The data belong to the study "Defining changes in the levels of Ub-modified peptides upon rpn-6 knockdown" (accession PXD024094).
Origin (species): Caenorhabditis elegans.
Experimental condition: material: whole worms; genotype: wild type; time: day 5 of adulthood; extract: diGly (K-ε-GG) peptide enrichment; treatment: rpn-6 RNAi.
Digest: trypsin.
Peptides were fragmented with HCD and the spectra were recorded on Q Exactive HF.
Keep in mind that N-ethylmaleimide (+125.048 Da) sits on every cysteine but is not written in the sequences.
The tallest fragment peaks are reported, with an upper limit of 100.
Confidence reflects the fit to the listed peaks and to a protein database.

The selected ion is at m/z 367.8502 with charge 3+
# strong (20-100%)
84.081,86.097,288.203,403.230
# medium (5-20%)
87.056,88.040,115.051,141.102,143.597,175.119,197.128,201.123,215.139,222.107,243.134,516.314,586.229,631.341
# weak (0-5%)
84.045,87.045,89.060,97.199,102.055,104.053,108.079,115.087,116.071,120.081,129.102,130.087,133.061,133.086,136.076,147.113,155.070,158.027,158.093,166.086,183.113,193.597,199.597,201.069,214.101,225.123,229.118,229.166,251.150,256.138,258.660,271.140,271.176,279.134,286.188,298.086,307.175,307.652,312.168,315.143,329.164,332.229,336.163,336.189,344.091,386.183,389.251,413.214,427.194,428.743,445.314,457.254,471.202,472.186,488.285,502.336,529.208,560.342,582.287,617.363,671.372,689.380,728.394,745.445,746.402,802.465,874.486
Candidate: K(gg)CDIDIR 0.99
Modifications: a diglycine remnant of ubiquitin on K1
Elemental formula: C45H76N14O16S
Precursor mass error: +0.3 ppm
Intensity explained: 50%
Backbone bonds with an ion: 5 of 6
Cleavage: one end was not made by the enzyme
Residues whose order the peaks leave open: K1-C2
Matched peaks:
- 86.10: imm L/I
- 88.04: imm D
- 158.09: y1-NH3
- 175.12: y1
- 201.12: internal DI-CO
- 229.12: internal DI
- 258.66: y4^2+
- 271.18: y2-NH3
- 288.20: y2
- 344.09: internal CD
- 403.23: y3
- 471.20: b2
- 516.31: y4
- 586.23: b3
- 631.34: y5